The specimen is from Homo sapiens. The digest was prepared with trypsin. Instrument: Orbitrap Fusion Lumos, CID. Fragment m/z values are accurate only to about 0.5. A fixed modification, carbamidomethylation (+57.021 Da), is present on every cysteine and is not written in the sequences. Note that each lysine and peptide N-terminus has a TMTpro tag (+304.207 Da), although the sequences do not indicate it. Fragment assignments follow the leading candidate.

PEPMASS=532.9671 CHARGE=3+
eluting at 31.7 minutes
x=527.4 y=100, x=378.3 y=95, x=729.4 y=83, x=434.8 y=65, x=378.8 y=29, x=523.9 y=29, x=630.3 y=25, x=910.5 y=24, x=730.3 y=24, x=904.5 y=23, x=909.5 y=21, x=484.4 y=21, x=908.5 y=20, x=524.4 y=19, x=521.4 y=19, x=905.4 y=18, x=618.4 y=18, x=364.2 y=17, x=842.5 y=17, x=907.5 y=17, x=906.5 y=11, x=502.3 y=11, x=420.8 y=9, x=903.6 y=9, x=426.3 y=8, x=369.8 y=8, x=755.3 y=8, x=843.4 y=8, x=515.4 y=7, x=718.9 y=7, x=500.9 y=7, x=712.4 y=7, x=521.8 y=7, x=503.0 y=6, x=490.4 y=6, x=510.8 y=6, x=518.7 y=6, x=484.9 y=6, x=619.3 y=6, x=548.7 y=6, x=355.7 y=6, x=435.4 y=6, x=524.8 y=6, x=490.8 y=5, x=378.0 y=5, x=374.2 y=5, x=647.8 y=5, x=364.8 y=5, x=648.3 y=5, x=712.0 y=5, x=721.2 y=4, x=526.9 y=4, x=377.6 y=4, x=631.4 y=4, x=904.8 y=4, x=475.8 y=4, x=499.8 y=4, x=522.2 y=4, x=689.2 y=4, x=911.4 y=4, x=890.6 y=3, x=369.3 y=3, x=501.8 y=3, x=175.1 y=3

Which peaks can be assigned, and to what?
527.4 is p-H2O+++, 378.3 is b4++, 729.4 is y6, 434.8 is b5++, 630.3 is y5, 730.3 is y6 iso1, 484.4 is b6++, 618.4 is b3, 842.5 is y7, 502.3 is y4, 843.4 is y7 iso1, 490.4 is y8++, 619.3 is b3 iso1, 374.2 is y3, 647.8 is b9++, 712.0 is b10++, 631.4 is y5 iso1, 175.1 is y1

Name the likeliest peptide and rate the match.
QANHIVQQAQR
Probability correct: 99%
Next best: none close

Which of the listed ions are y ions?
y1, y3, y4, y5, y6, y7 and y8.

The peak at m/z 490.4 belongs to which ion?
It is y8++ at m/z 490.4: the last 8 residues (HIVQQAQR), charge 2+.

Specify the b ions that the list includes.
b3, b4, b5, b6, b9 and b10.

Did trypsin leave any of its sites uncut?
Missed cleavages: none.